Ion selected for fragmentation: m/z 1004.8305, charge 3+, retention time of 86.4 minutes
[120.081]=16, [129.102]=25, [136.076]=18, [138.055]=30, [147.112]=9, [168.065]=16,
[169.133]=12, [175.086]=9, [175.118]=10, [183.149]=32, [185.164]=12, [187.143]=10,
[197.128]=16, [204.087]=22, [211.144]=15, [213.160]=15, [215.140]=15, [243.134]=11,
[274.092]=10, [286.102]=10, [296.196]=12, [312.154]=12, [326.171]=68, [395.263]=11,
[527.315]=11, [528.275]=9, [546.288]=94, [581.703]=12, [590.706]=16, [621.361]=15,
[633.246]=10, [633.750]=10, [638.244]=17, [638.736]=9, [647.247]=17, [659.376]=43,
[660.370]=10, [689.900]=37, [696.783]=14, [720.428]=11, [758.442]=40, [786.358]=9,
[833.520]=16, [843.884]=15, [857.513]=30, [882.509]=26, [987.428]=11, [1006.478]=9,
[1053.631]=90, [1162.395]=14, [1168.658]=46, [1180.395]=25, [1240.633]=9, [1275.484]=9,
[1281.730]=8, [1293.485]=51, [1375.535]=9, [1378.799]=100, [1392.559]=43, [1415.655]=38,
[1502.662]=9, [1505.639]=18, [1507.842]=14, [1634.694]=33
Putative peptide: SKEC[Carbamidomethyl]DNDDDTLVLEPIDPVVVLPSNTK
ID confidence: 99%
Chemical formula: C128H210N32O49S
Error: +1.7 ppm
Matched intensity: 77%
Cleavages seen: 13 of 26
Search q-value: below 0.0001
Observed mass: 3011.470 Da
Fragment ions:
129.102: y1-H2O
147.112: y1
169.133: int. PV-CO
183.149: int. PI-CO
185.164: int. LV-CO
187.143: int. TL-CO
197.128: int. PV
211.144: int. PI
213.160: int. LV
215.140: int. TL
243.134: int. LE
296.196: int. PVV
312.154: int. DPV
326.171: int. PID
395.263: int. PVVV
527.315: y10^2+
528.275: y5-H2O
546.288: y5
581.703: b10-H2O^2+
590.706: b10^2+
621.361: int. PIDPVV
638.244: b11-H2O^2+
638.736: b11-NH3^2+
647.247: b11^2+
659.376: y6
689.900: y13^2+
696.783: b12^2+
758.442: y7
857.513: y8
1053.631: y10
1162.395: b10-H2O
1168.658: y11
1180.395: b10
1275.484: b11-H2O
1281.730: y12
1293.485: b11
1375.535: b12-NH3
1378.799: y13
1392.559: b12
1505.639: b13
1507.842: y14
1634.694: b14

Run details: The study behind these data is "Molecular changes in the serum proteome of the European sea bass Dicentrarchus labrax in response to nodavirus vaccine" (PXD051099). The sample comes from Dicentrarchus labrax. Sample conditions: material: blood serum. The peptides result from digestion with trypsin. Which instrument? Orbitrap Exploris 480.